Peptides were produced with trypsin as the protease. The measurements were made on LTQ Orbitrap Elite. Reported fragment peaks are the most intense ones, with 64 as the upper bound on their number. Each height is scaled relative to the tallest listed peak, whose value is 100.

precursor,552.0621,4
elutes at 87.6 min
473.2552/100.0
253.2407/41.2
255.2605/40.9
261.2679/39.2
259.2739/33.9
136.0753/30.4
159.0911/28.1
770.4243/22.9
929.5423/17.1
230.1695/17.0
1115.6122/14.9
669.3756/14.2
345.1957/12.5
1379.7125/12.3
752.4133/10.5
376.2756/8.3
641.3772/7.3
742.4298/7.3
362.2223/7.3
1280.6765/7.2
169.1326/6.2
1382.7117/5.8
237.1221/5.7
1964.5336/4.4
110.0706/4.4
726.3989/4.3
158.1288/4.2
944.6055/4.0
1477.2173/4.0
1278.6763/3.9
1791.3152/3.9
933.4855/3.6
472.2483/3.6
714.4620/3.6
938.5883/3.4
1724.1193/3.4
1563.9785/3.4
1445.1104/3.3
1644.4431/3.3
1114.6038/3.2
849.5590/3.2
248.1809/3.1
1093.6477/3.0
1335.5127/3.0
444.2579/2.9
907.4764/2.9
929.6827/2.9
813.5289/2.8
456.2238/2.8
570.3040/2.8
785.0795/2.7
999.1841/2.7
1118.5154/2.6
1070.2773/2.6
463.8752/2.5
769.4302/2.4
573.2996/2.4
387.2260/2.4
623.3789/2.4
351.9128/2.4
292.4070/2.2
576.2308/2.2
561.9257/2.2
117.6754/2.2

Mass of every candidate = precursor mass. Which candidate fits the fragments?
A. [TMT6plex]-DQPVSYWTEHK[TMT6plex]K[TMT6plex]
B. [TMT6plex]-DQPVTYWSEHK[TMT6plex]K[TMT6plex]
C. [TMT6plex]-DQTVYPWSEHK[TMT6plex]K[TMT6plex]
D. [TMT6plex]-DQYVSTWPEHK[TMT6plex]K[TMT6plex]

Result: B, [TMT6plex]-DQPVTYWSEHK[TMT6plex]K[TMT6plex]. Matched b and y ion counts: 5 for A, 7 for B, 4 for C and 3 for D.

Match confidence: 0.99
Marked peaks:
* 376.2756 = y1
* 345.1957 = b1
* 473.2552 = b2
* 570.3040 = b3
* 669.3756 = b4
* 770.4243 = b5
* 933.4855 = b6
* 456.2238 = b2-NH3
* 752.4133 = b5-H2O
* 641.3772 = a4
* 742.4298 = a5
* 110.0706 = imm. H
* 136.0753 = imm. Y
* 159.0911 = imm. W
* 230.1695 = intact tag